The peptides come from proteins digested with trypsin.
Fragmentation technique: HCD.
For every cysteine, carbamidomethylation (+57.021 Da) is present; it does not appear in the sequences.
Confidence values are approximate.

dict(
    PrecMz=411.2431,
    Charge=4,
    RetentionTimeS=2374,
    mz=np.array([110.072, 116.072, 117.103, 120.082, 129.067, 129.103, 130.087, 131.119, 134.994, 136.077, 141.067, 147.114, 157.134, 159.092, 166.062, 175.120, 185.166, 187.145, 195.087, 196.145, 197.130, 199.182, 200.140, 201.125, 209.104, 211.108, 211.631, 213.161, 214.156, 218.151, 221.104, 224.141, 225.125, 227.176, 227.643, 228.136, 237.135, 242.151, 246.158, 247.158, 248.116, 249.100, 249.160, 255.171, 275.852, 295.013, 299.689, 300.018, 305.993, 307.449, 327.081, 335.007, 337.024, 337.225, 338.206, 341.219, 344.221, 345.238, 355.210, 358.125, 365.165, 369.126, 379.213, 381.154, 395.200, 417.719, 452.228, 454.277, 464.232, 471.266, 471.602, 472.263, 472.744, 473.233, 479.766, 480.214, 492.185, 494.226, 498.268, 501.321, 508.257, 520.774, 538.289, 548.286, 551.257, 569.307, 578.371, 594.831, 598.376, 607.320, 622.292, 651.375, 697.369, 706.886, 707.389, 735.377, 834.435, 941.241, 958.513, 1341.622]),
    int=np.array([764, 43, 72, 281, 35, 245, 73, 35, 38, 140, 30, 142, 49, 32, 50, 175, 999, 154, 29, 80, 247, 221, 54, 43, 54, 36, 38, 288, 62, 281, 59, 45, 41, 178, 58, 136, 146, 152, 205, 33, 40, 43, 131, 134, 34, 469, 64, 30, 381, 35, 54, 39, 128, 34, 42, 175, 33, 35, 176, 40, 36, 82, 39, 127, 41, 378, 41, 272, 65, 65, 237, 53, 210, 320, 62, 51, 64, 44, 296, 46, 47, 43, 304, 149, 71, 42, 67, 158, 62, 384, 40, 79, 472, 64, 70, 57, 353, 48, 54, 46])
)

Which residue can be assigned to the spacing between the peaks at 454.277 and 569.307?
Delta = 115.030; match: aspartate (D) (residue mass 115.027).

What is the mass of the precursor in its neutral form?
Multiplying (m/z − 1.00728) by 4 gives a neutral mass of 1640.943 Da.

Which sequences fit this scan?
IVQLLLQHGADVHAK
Estimated probability: 99%

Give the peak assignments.
147.114 y1
218.151 y2
355.210 y3
454.277 y4
227.643 y4++
569.307 y5
697.369 y7
834.435 y8
417.719 y8++
538.289 y10++
594.831 y11++
651.375 y12++
213.161 b2
341.219 b3
129.103 y1-H2O
130.087 y1-NH3
200.140 y2-H2O
201.125 y2-NH3
472.744 y9-H2O++
473.233 y9-NH3++
706.886 y13-NH3++
185.166 a2
129.067 int(GA)
195.087 int(HG)
199.182 int(LL-CO)
209.104 int(HA)
214.156 int(QL-CO)
227.176 int(LL)
228.136 int(VQ)
237.135 int(VH)
242.151 int(QL)
379.213 int(LQH)
381.154 int(HGAD)
110.072 imm(H)
707.389 y13-NH3++ isotope